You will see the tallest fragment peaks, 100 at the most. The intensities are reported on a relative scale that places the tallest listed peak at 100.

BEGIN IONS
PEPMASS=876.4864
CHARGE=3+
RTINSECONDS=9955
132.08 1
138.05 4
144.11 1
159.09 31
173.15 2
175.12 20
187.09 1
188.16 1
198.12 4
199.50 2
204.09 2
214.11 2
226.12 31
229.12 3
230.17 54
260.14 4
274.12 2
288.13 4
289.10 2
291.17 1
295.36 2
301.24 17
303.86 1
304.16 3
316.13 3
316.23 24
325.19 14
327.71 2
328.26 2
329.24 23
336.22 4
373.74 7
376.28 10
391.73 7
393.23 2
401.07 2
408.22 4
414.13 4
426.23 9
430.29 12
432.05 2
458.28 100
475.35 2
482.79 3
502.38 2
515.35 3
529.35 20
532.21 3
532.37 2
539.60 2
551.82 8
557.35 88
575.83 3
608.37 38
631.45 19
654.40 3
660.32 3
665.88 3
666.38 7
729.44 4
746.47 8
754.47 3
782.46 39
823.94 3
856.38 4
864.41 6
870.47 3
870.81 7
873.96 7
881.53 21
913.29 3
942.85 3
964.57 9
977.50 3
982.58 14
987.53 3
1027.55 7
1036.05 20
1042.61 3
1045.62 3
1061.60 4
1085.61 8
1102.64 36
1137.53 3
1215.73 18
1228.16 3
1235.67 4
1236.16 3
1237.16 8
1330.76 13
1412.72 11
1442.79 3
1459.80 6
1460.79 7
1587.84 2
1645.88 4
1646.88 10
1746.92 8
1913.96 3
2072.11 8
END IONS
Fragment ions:
175.12: y1
532.37: y2
631.45: y3
316.23: y3++
746.47: y4
373.74: y4++
1045.62: y7
1102.64: y8
551.82: y8++
1215.73: y9
608.37: y9++
1330.76: y10
665.88: y10++
1459.80: y11
1645.88: y12
1746.92: y13
873.96: y13++
987.53: y15++
1036.05: y16++
329.24: b1
458.28: b2
557.35: b3
654.40: b4
782.46: b5
881.53: b6
982.58: b7
1412.72: b10
515.35: y2-NH3
729.44: y4-NH3
1085.61: y8-NH3
1027.55: y16-NH3++
964.57: b7-H2O
301.24: a1
430.29: a2
529.35: a3
754.47: a5
870.81: precursor-NH3+++
198.12: internal PQ-CO
226.12: internal PQ
229.12: internal EV
260.14: internal TW-CO
288.13: internal TW
316.13: internal WE
325.19: internal VPQ
426.23: internal PQVT
532.21: internal TWED
159.09: imm. W
230.17: cleaved tag
1460.79: y11 isotope
First choice: (+229.16)-VEVPQVTWEDIGGLEDVK(+229.16)R (99%)
PTMs: a TMT 6/10/11-plex tag on the N-terminus and a TMT 6/10/11-plex tag on K18; Molecular formula: C112[13C]8H193N27[15N]2O36; Monoisotopic mass: 2626.4372 Da; Error: +0.1 ppm; Share of listed intensity explained: 83%; Taxon: Homo sapiens; Specificity: one end was not made by the enzyme; Order taken from the database: G13-E15

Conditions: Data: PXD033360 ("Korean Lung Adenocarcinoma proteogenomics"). The sample was taken from Homo sapiens. Sample details: material: lung tissue; clinical group: never-smoker lung adenocarcinoma without EGFR or ALK alteration; extract: tryptic peptides, high-pH reversed-phase fraction, global proteome; fraction: 14. Enzyme: trypsin. Instrument: Q Exactive; fragmentation: HCD.